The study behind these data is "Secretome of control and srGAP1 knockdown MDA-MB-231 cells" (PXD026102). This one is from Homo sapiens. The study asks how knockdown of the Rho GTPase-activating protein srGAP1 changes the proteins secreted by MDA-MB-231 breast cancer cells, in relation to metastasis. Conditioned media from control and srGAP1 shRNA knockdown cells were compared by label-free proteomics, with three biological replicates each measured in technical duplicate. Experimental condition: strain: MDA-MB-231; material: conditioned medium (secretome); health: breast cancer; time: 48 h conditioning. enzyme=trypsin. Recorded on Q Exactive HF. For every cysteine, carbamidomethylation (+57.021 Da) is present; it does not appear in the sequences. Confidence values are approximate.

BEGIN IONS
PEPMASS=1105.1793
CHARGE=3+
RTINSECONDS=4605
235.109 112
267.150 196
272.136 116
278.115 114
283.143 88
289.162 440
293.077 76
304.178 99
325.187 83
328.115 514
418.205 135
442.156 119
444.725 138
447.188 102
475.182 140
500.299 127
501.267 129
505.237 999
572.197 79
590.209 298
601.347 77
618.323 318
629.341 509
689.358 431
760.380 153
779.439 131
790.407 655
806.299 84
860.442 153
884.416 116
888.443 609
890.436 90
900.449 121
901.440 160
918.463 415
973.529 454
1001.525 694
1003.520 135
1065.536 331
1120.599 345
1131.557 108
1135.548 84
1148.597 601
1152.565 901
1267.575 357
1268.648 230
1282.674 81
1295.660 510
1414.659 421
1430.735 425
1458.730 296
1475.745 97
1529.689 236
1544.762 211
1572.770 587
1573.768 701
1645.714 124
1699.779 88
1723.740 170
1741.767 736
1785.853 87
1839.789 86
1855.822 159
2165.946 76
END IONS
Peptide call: RFPVEMQIFFYNPDDFDSFQTAISENR
Conf.: 99%
PTMs: none
Molecular formula: C151H213N37O46S
Calculated monoisotopic mass: 3312.5186 Da
Share of listed intensity explained: 85%
Bonds covered: 21 of 26
Taxon: Homo sapiens
Precursor neutral mass: 3312.516 Da
Order not shown by the fragments: R1-F2, P3-V4, P13-D14, F16-D17, N26-R27
Peaks accounted for: {"y4": 505.237, "y10": 1152.565, "y15": 1741.767, "b12+i": 1573.768, "b8": 1001.525, "y7": 790.407, "b7": 888.443, "b9": 1148.597, "b12": 1572.770, "internal-PDD": 328.115, "b10": 1295.660, "b5": 629.341, "a8": 973.529, "y2": 289.162, "y6": 689.358, "a11": 1430.735, "y12": 1414.659, "y8": 918.463, "a9": 1120.599, "y9": 1065.536, "y5": 618.323, "internal-PDDFD": 590.209, "b11": 1458.730, "y13": 1529.689, "y8-17": 901.440, "y16": 1855.822, "b6": 760.380, "a7": 860.442, "internal-PDDF": 475.182, "b7^2": 444.725, "y3": 418.205, "b8^2": 501.267, "b4": 500.299, "y8-18": 900.449, "internal-NPDD": 442.156, "y2-17": 272.136, "b14-17^2": 884.416, "internal-YN": 278.115, "internal-SF": 235.109, "b9-17": 1131.557, "b2": 304.178, "y10-17": 1135.548, "a5": 601.347, "y18": 2165.946}